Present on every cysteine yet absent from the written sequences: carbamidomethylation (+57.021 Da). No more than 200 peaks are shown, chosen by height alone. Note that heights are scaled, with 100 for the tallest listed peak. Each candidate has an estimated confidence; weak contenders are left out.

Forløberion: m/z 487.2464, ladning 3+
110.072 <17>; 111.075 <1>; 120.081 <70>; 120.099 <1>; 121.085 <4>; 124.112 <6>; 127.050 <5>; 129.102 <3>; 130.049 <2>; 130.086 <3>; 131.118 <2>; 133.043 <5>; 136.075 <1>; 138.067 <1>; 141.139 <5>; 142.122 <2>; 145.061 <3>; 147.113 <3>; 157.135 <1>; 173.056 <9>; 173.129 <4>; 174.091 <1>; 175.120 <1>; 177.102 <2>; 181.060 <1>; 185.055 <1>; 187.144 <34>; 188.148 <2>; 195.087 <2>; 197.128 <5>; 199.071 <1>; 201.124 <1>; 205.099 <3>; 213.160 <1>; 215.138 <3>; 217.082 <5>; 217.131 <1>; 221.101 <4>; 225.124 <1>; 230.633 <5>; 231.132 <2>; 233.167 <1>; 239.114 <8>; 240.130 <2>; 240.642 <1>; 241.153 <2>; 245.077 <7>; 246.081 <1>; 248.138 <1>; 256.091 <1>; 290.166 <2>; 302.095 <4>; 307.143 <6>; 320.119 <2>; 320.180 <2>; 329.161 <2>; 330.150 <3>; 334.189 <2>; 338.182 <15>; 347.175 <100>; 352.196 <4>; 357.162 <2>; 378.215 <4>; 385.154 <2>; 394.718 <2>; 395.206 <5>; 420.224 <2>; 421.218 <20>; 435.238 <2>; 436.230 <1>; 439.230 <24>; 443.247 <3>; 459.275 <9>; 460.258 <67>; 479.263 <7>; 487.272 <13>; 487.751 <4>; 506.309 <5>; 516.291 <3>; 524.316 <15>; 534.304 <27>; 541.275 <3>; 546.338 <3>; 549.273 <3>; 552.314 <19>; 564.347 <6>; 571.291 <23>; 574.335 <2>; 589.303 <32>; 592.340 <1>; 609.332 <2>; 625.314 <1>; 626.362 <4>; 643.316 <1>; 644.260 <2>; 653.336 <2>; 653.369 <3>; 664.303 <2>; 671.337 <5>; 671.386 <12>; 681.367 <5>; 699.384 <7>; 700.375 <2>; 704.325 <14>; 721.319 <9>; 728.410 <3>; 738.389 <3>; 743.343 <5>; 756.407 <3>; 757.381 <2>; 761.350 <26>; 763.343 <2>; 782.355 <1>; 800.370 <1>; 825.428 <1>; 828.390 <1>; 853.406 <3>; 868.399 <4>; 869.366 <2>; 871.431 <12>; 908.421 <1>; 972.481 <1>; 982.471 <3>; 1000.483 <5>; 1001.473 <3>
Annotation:
| m/z | ion |
|---|---|
| 175.120 | y1 +R |
| 347.175 | y3 +GD |
| 174.091 | y3^2 |
| 460.258 | y4 +I |
| 230.633 | y4^2 |
| 589.303 | y5 +E |
| 1000.483 | b9 |
| 329.161 | y3-H2O |
| 330.150 | y3-NH3 |
| 571.291 | y5-H2O |
| 982.471 | b9-H2O |
Ranked matches:
* LLEEGDLTEIGDR, probability 0.90
Monoisotopic mass: 1458.7202 Da | Matched intensity: 29% | Observed mass: 1458.717 Da | Residues whose order the peaks leave open: L1-T8, G11-D12

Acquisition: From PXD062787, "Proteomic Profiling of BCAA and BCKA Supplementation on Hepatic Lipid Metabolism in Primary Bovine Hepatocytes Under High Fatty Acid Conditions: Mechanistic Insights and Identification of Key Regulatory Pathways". The sample comes from Bos taurus. Peptides were generated by digestion with trypsin. The data come from Q Exactive.